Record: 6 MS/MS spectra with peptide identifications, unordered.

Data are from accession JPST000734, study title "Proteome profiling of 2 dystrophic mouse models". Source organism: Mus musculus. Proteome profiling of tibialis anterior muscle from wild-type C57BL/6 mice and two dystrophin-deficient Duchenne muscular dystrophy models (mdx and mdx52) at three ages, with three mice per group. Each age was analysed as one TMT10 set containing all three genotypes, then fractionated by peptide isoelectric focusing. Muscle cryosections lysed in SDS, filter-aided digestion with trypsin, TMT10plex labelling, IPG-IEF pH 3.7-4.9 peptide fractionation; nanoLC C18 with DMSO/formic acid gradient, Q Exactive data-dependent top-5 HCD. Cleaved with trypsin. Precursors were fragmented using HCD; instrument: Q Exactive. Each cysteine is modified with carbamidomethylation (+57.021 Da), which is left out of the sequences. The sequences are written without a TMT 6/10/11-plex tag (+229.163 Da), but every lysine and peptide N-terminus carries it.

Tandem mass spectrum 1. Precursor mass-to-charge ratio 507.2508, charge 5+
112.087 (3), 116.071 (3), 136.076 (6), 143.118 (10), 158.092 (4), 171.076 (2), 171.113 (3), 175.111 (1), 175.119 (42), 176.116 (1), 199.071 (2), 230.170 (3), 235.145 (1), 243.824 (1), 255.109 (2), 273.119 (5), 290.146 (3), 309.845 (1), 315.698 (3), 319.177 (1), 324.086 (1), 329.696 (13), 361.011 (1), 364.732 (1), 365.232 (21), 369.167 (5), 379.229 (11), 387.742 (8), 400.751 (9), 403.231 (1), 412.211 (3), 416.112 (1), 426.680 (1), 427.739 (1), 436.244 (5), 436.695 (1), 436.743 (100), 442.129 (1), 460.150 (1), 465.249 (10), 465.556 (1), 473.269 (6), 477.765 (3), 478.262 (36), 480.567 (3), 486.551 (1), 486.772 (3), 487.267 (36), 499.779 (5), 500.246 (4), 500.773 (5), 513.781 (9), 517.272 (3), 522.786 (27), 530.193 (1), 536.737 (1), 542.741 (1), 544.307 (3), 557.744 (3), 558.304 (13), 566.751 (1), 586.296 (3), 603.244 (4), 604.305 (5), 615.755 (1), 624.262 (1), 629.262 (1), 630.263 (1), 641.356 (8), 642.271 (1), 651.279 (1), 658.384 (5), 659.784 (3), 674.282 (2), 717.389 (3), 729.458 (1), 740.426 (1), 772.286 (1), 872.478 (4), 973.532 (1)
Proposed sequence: RGTGGVDTAAVADVYDISNIDR with a calcium ion in place of two protons (+37.947 Da); the site is not settled - 90%
What each peak is: 112.087 is immonium R-NH3, 136.076 is immonium Y, 143.118 is internal AV-CO, 158.092 is y1-NH3, 171.113 is internal AV, 175.119 is y1, 230.170 is whole tag, 273.119 is y2-NH3, 290.146 is y2, 329.696 is b5^2, 379.229 is b6^2, 403.231 is y3, 416.112 is internal VYD[Cation:Ca], 426.680 is y7-H2O^2, 427.739 is b7-H2O^2, 436.743 is b7^2, 478.262 is b8-H2O^2, 487.267 is b8^2, 500.246 is y4-NH3, 513.781 is b9-H2O^2, 517.272 is y4, 522.786 is b9^2, 557.744 is y9-H2O^2, 558.304 is b10^2, 566.751 is y9^2, 586.296 is y5-H2O, 604.305 is y5, 615.755 is y10-NH3^2, 624.262 is y10^2, 641.356 is b5-NH3, 658.384 is b5, 659.784 is y11^2, 717.389 is y6, 740.426 is b6-NH3, 872.478 is b7, 973.532 is b8

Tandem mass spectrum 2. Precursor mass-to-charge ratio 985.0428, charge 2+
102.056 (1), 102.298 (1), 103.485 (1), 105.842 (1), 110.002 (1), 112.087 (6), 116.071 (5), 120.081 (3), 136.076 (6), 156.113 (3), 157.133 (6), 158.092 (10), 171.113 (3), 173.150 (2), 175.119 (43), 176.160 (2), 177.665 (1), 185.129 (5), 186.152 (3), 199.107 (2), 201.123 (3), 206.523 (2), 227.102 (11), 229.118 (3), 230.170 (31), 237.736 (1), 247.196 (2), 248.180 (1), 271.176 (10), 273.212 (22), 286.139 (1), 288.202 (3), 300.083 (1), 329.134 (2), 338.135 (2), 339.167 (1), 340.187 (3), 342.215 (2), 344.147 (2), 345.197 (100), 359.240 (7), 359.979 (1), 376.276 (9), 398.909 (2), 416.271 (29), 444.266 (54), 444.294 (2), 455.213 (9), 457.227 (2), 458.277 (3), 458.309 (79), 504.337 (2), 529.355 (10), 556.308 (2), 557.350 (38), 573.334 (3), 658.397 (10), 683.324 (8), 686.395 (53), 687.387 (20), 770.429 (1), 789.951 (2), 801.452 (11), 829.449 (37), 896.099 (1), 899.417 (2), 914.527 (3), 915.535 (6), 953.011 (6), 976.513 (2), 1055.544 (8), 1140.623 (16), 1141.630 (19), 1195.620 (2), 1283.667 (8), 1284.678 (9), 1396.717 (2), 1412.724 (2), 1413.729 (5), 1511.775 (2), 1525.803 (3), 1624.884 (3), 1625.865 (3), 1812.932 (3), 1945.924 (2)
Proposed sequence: DVLEE[Methyl]PEIDLDVALR - 90%
Modified residues: methylation on E5 | Molecular formula: C84[13C]4H146N19[15N]O30 | Calculated monoisotopic mass: 1968.0618 Da | Precursor error: +4.7 ppm | Bond coverage: 13 of 14 | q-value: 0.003
What each peak is: 102.056 is immonium E, 112.087 is immonium R-NH3, 157.133 is internal AL-CO, 158.092 is y1-NH3, 171.113 is internal VA, 175.119 is y1, 185.129 is internal AL, 199.107 is internal PE-CO, 201.123 is internal ID-CO, 227.102 is internal PE, 229.118 is internal ID, 230.170 is whole tag, 271.176 is y2-NH3, 286.139 is internal DVA, 288.202 is y2, 340.187 is internal PEI, 342.215 is y3-NH3, 344.147 is internal DLD, 345.197 is b1, 359.240 is y3, 416.271 is a2, 444.266 is b2, 455.213 is internal PEID, 457.227 is internal IDLD, 458.309 is y4, 529.355 is a3, 556.308 is y5-NH3, 557.350 is b3, 573.334 is y5, 658.397 is a4, 683.324 is internal PEIDLD, 686.395 is b4, 801.452 is y7, 829.449 is b5, 914.527 is y8, 976.513 is prec-NH3^2, 1055.544 is b7, 1140.623 is y10, 1141.630 is y10 M+1, 1283.667 is b9, 1284.678 is b9 M+1, 1412.724 is y12, 1511.775 is b11, 1525.803 is y13, 1624.884 is y14

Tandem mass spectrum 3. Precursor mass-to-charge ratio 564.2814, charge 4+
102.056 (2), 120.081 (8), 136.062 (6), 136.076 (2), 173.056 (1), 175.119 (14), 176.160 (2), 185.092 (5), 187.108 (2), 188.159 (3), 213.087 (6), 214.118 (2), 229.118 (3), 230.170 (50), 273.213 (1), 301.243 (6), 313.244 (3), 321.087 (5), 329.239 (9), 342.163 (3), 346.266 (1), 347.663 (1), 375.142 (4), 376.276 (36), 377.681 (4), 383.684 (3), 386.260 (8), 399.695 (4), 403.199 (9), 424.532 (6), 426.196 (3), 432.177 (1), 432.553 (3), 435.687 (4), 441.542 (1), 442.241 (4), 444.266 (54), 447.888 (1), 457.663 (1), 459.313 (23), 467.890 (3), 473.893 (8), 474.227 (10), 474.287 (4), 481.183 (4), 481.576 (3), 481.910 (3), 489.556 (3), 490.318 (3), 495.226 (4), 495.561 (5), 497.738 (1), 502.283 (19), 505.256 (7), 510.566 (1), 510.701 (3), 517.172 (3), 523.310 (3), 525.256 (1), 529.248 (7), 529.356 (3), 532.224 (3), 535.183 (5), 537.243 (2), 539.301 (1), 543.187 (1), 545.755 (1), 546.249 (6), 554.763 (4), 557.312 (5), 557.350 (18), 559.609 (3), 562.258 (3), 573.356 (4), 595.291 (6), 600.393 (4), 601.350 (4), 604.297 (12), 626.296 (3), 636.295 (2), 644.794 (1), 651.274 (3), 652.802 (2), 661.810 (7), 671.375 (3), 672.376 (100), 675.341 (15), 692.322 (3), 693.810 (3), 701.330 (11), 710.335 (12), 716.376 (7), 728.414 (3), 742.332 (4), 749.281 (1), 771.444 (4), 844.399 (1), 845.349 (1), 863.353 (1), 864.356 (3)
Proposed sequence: VDIDVPDVNVEGPDM[Oxidation]K and a calcium ion in place of two protons (+37.947 Da), position not fixed by the fragments - 85%
What each peak is: 230.170 is whole tag, 301.243 is a1, 329.239 is b1, 376.276 is y1, 426.196 is internal PDVN, 444.266 is b2, 459.313 is y2-CH4SO, 523.310 is y2, 529.356 is a3, 557.350 is b3, 604.297 is y9-CH4SO^2, 636.295 is y9^2, 661.810 is y10-CH4SO^2, 672.376 is b4, 693.810 is y10^2, 710.335 is y11-CH4SO^2, 728.414 is y5-CH4SO, 742.332 is y11^2, 771.444 is b5

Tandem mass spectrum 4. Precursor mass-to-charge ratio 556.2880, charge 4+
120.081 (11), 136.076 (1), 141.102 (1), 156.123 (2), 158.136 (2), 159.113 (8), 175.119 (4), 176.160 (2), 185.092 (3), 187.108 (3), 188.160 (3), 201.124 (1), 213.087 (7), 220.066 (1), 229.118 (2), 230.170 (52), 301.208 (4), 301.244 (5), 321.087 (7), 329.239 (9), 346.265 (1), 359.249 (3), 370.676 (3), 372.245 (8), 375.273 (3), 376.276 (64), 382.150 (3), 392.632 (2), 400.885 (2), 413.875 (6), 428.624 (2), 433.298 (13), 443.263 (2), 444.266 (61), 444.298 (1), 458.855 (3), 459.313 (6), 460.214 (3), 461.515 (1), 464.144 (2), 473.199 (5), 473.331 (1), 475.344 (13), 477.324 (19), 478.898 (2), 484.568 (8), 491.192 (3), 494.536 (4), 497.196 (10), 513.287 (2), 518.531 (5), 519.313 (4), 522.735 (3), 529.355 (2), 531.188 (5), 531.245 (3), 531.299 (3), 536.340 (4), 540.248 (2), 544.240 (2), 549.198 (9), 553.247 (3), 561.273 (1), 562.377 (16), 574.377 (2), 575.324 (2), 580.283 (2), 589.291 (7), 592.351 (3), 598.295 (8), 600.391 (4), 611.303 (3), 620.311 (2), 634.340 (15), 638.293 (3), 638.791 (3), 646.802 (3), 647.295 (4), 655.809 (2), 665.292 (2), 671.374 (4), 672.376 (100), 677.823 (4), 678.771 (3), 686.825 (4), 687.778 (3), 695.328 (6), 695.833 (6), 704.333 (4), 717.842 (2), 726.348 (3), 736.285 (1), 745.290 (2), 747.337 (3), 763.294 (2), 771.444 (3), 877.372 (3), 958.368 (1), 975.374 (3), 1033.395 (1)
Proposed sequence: VDIDVPDVNIEGPDTK and a calcium ion in place of two protons (+37.947 Da), position not fixed by the fragments - 90%
What each peak is: 185.092 is internal PD-CO, 201.124 is internal DI-CO, 213.087 is internal PD, 229.118 is internal DI, 230.170 is whole tag, 301.244 is a1, 329.239 is b1, 359.249 is y1-NH3, 376.276 is y1, 444.266 is b2, 459.313 is y2-H2O, 477.324 is y2, 529.355 is a3, 575.324 is y3-NH3, 592.351 is y3, 611.303 is y9-H2O^2, 620.311 is y9^2, 672.376 is b4, 677.823 is y10^2, 717.842 is y11-NH3^2, 726.348 is y11^2, 771.444 is b5

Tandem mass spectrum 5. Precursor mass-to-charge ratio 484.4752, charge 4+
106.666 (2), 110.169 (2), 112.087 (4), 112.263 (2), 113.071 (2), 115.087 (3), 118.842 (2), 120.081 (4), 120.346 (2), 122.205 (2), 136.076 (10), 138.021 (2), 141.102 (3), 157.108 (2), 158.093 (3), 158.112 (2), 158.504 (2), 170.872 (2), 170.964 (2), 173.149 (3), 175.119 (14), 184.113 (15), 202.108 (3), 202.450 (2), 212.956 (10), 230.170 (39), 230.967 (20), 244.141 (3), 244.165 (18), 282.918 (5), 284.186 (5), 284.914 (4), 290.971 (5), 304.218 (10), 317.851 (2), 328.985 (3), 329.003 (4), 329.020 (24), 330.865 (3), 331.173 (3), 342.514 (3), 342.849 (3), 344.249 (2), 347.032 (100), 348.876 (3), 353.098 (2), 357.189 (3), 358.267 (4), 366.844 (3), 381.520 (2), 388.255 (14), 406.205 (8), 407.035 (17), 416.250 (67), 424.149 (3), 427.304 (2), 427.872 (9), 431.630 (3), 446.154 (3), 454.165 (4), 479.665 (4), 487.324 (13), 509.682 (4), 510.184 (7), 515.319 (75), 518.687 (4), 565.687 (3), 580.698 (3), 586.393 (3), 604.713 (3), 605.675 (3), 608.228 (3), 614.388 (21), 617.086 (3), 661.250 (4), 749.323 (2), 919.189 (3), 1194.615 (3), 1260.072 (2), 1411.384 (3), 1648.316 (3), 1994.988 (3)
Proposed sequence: WVVIGDENYGEGSSR + a calcium ion in place of two protons (+37.947 Da) (site open) - 90%
What each peak is: 112.087 is immonium R-NH3, 136.076 is immonium Y, 157.108 is y1-H2O, 158.093 is y1-NH3, 175.119 is y1, 230.170 is whole tag, 244.141 is y2-H2O, 331.173 is y3-H2O, 388.255 is a1, 406.205 is y4, 416.250 is b1, 454.165 is y8^2, 487.324 is a2, 509.682 is y9-H2O^2, 515.319 is b2, 518.687 is y9^2, 586.393 is a3, 604.713 is y11^2, 614.388 is b3, 661.250 is y12^2

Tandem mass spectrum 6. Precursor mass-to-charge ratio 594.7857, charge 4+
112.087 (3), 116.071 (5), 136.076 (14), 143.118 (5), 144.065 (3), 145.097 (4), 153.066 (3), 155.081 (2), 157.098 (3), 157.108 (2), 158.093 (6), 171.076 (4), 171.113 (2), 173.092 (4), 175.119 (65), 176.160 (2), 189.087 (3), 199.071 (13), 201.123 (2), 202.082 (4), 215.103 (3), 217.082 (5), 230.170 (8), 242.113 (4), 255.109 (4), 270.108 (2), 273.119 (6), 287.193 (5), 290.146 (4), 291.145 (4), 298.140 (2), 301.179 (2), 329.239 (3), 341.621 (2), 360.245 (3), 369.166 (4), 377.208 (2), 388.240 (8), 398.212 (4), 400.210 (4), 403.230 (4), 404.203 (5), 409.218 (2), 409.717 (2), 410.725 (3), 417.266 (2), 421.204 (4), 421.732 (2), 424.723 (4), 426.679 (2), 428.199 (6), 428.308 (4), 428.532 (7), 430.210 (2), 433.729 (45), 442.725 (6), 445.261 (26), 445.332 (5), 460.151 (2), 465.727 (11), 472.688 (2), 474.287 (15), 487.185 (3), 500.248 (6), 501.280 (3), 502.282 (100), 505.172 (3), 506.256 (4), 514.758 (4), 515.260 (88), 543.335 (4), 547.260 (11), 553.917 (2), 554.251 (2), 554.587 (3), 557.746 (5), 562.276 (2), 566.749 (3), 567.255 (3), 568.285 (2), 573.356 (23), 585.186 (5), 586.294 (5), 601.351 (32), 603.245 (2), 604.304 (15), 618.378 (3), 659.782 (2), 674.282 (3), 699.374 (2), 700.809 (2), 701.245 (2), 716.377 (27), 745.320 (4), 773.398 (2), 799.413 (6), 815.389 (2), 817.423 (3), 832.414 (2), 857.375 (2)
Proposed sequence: GTGGVDTAAVADVYDISNIDR with a calcium ion in place of two protons (+37.947 Da); the site is not settled - 90%
What each peak is: 112.087 is immonium R-NH3, 136.076 is immonium Y, 143.118 is internal AV-CO, 145.097 is internal TA-CO, 155.081 is internal TA-H2O, 157.098 is internal GV, 157.108 is y1-H2O, 158.093 is y1-NH3, 171.113 is internal AV, 173.092 is internal TA, 175.119 is y1, 189.087 is internal DT-CO, 199.071 is internal DT-H2O, 201.123 is internal IS, 202.082 is internal SN, 215.103 is internal VD, 217.082 is internal DT, 230.170 is whole tag, 273.119 is y2-NH3, 287.193 is b1, 290.146 is y2, 360.245 is a2, 388.240 is b2, 403.230 is y3, 417.266 is a3, 426.679 is y7-H2O^2, 445.261 is b3, 474.287 is a4, 500.248 is y4-NH3, 502.282 is b4, 557.746 is y9-H2O^2, 566.749 is y9^2, 567.255 is y9^2 M+1, 573.356 is a5, 586.294 is y5-H2O, 601.351 is b5, 604.304 is y5, 659.782 is y11^2, 699.374 is y6-H2O, 700.809 is y12-NH3^2, 716.377 is b6, 799.413 is b7-H2O, 817.423 is b7